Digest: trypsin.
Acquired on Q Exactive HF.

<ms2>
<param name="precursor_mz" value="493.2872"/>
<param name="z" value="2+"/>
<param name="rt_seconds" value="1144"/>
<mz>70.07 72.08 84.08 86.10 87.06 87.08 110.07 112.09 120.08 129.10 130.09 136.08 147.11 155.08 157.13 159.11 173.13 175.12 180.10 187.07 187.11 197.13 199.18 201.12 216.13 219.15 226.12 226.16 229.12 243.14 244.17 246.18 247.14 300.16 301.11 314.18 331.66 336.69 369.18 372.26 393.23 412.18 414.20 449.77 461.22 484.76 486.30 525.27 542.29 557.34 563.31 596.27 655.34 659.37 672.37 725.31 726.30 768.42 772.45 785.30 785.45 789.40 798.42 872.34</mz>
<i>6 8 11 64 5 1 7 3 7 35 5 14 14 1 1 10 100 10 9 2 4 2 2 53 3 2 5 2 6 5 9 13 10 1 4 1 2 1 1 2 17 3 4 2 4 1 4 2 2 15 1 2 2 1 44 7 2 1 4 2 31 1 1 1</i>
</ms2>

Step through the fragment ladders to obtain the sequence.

Given a precursor m/z of 493.2872 and a charge of 2+, the neutral mass equals 984.560 Da.

We read the y series from the C-terminus, starting from water plus a proton (19.018):
y1 147.11: +128.09 = K
y2 244.17: +97.06 = P
y3 372.26: +128.09 = K
y4 486.30: +114.04 = N
y5 557.34: +71.04 = A
y6 672.37: +115.03 = D
y7 785.45: +113.08 = L/I
Step from the final y ion to the whole peptide (MH+): 200.12 = perhaps L/I + S, or T + V (order unknown)

Sequence with mass gaps: <200.12>LDANKPK. Read L as L or I.

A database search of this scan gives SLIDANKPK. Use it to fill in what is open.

- SL: calculated 200.116, observed 200.12
Whole peptide: calculated 984.560 Da, measured 984.560.

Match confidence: firm
Peak identities: 147.11 = y1; 244.17 = y2; 372.26 = y3; 486.30 = y4; 557.34 = y5; 672.37 = y6; 336.69 = y6 2+; 785.45 = y7; 393.23 = y7 2+; 449.77 = y8 2+; 201.12 = b2; 129.10 = y1-H2O; 130.09 = y1-NH3; 226.16 = y2-H2O; 655.34 = y6-NH3; 768.42 = y7-NH3; 173.13 = a2; 187.07 = internal DA; 229.12 = internal ID; 243.14 = internal NK; 300.16 = internal IDA; 301.11 = internal DAN; 414.20 = internal IDAN; 70.07 = immonium P; 84.08 = immonium K-NH3; 86.10 = immonium L/I; 87.06 = immonium N